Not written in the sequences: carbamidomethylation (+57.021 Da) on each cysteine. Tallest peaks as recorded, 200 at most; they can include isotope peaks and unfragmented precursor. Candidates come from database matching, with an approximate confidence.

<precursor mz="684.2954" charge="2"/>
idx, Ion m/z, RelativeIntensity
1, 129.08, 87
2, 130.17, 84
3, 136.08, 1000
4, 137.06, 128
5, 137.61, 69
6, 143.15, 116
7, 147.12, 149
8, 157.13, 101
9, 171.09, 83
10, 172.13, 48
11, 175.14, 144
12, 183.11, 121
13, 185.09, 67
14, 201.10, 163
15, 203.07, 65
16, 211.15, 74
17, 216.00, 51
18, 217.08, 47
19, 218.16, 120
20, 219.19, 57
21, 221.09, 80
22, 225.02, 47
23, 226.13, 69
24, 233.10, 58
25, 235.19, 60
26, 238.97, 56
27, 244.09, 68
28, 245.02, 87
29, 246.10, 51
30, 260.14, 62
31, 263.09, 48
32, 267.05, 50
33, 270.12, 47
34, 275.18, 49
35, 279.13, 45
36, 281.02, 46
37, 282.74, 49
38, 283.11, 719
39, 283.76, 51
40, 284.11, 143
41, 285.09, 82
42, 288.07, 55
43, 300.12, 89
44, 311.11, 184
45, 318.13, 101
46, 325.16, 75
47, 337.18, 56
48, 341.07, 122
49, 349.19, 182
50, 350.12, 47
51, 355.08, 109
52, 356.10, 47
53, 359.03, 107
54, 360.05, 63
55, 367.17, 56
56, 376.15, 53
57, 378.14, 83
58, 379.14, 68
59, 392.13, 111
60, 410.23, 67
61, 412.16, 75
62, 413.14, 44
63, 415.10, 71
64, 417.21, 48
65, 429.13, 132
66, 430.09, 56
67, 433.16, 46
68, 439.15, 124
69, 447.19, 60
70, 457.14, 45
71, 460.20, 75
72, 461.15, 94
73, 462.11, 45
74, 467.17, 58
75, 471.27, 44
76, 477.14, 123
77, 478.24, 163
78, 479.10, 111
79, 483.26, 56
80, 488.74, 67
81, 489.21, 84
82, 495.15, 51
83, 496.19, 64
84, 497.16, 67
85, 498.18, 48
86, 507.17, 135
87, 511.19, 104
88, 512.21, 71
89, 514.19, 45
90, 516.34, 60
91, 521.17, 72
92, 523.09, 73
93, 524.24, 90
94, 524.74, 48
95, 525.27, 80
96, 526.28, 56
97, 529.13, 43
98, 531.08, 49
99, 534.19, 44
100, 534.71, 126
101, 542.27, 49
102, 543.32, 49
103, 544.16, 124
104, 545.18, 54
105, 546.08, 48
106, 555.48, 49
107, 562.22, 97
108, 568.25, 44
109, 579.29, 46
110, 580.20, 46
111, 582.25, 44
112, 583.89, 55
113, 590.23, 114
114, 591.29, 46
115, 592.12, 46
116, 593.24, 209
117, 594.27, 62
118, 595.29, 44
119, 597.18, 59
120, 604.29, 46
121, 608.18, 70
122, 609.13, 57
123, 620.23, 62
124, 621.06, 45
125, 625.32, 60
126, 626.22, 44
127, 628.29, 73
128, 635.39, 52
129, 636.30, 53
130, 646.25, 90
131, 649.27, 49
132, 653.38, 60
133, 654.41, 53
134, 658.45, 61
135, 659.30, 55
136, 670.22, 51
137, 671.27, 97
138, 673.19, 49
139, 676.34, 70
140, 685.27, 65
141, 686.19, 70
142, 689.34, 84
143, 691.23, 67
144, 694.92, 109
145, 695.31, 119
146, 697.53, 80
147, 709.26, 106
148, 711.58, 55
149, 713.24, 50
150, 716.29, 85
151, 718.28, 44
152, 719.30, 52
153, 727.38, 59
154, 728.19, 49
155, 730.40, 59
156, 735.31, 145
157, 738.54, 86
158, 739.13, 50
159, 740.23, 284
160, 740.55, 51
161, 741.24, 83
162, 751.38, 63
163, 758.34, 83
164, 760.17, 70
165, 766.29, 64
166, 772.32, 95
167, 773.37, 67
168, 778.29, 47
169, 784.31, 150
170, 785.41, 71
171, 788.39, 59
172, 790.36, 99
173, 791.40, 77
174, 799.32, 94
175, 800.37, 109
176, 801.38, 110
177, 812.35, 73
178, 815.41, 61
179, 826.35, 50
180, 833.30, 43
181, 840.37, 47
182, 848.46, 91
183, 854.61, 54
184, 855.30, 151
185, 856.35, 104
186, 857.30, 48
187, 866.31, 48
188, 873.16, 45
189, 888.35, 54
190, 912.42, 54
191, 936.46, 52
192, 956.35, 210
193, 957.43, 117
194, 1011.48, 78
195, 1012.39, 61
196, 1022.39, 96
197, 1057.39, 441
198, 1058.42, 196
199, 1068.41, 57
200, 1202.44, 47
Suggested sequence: FYTTDFDEMAK, almost certain, 99%
Modified residues: none
Molecular formula: C62H86N12O21S
Share of listed intensity explained: 29%
Protein's organism: Trichodesmium erythraeum
Annotation: 147.12 [y1 +K], 218.16 [y2 +A], 349.19 [y3 +M], 478.24 [y4 +E], 593.24 [y5 +D], 740.23 [y6 +F], 855.30 [y7 +D], 956.35 [y8 +T], 1057.39 [y9 +T], 311.11 [b2 +FY], 412.16 [b3 +T], 628.29 [b5 +TD], 129.08 [y1-H2O], 201.10 [y2-NH3], 460.20 [y4-H2O], 461.15 [y4-NH3], 1202.44 [y10-H2O], 283.11 [a2], 136.08 [Y immonium], 350.12 [y3 13C], 594.27 [y5 13C], 856.35 [y7 13C], 957.43 [y8 13C], 1058.42 [y9 13C]

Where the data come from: The sample analysed here came from Trichodesmium erythraeum IMS101. Experimental condition: strain: IMS101. The proteins were cleaved with trypsin. Spectrometer: Orbitrap Fusion. Fragment tolerance: 0.5 m/z.